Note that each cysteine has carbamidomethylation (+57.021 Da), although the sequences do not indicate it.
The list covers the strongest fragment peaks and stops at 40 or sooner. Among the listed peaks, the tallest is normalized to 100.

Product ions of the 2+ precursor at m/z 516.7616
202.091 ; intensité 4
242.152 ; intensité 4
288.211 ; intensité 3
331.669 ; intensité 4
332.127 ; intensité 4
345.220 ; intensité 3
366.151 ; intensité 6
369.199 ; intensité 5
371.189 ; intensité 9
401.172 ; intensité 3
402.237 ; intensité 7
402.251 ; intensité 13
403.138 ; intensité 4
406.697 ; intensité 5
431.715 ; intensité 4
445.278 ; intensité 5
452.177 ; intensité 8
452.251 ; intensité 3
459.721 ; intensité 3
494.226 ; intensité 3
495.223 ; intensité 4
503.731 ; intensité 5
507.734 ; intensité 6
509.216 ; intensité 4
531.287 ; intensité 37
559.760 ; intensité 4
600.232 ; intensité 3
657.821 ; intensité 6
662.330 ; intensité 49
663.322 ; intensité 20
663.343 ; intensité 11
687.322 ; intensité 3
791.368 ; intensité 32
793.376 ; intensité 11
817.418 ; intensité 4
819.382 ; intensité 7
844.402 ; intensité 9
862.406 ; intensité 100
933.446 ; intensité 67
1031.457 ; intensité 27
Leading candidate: VAAEMENLR (0.99)
Precursor error: +1.6 ppm | Bond coverage: 6 of 8 | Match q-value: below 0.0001 | Source protein: Protein GrpE (grpE, Q57FK5) | Protein positions: 75-83 | Precursor neutral mass: 1031.509 Da | Stretches of unproven order: N7-R9
Peaks accounted for:
862.406	y(7)
933.446	y(8)
662.330	y(5)
531.287	y(4)
791.368	y(6)
402.251	y(3)
371.189	b(4)
844.402	y(7)-H2O
431.715	y(7)^2+
331.669	y(5)^2+
242.152	b(3)
332.127	AEM internal

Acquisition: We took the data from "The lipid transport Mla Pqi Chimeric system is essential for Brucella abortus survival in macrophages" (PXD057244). Species: Brucella abortus. Experimental condition: material: cell lysate; extract: Strep-tag affinity pull-down of MpcA (MagStrep XT beads). Protease for the digest: trypsin. The data come from timsTOF Pro.